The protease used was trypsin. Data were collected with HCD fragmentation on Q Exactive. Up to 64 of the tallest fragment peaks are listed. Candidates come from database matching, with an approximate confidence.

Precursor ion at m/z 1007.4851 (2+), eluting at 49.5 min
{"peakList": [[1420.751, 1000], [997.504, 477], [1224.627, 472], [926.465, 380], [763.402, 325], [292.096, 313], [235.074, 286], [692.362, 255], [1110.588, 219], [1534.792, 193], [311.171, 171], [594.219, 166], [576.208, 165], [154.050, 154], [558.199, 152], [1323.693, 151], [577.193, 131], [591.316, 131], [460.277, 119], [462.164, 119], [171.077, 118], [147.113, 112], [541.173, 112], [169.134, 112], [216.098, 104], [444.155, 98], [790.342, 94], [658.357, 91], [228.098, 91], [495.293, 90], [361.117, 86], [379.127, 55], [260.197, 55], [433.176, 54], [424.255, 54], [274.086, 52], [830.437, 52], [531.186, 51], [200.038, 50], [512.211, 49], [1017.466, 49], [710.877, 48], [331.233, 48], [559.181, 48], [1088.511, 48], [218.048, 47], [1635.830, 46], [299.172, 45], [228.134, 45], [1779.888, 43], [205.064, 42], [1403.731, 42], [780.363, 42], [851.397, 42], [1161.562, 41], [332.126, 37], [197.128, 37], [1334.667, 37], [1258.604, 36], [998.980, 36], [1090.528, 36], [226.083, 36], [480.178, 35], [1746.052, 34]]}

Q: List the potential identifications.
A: SM[+15.9949]GSTNPVNLAYATMEALK, probability 99%

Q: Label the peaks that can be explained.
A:
y1 147.113
int. PV-CO 169.134
b2-CH4SO 171.077
int. PV 197.128
int. M[+15.9949]G 205.064
int. TN 216.098
b3-CH4SO 228.098
int. NL 228.134
b2 235.074
y2 260.197
b3-H2O 274.086
b3 292.096
int. NLA 299.172
int. NPV 311.171
y3 331.233
int. MEA 332.126
b4-H2O 361.117
b4 379.127
int. PVNL 424.255
int. ATME 433.176
y4 460.277
b5-H2O 462.164
b5 480.178
int. PVNLA 495.293
b6-H2O 576.208
b6-NH3 577.193
y5 591.316
b6 594.219
int. PVNLAY 658.357
y6 692.362
y13++ 710.877
y7 763.402
b8 790.342
y8 926.465
y9 997.504
p-NH3++ 998.980
b10 1017.466
b11 1088.511
y10 1110.588
y11 1224.627
b13-CH4SO 1258.604
y12 1323.693
y13-NH3 1403.731
y13 1420.751
y14 1534.792
y15 1635.830
y17 1779.888

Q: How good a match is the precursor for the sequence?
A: Error in ppm: +0.5 (calculated m/z 1007.4846).

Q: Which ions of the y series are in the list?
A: y1, y2, y3, y4, y5, y6, y7, y8, y9, y10, y11, y12, y13, y14, y15 and y17.

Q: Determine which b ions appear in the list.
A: b2, b3, b4, b5, b6, b8, b10 and b11.

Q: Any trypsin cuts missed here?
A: None present.